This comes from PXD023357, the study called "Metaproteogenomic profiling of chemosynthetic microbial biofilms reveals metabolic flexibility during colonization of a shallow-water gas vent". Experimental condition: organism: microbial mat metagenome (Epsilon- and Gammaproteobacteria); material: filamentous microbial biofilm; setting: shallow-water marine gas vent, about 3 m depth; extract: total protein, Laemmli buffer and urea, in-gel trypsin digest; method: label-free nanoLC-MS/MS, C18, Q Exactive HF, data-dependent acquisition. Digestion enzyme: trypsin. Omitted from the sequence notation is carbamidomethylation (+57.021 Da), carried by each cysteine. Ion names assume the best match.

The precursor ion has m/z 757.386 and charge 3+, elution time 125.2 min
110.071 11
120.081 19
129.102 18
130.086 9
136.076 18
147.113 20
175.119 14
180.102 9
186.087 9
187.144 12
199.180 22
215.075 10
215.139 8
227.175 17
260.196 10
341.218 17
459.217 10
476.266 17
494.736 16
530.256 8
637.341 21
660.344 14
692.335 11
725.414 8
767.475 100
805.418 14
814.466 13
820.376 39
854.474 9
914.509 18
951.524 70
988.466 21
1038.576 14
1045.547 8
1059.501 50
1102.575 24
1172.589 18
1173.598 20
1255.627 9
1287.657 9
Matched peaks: 147.113 y_1, 260.196 y_2, 854.474 y_8, 951.524 y_9, 476.266 y_9++, 660.344 b_7, 820.376 b_8, 459.217 b_9++, 988.466 b_10, 494.736 b_10++, 1059.501 b_11, 530.256 b_11++, 1172.589 b_12, 129.102 y_1-H2O, 130.086 y_1-NH3, 1255.627 b_13-CH4SO, 110.071 immonium H, 1173.598 b_12 isotope
Top candidate: IN[-17.0265]AVAHACPAALM[+15.9949]PGSEHLALK
Conf.: outside chance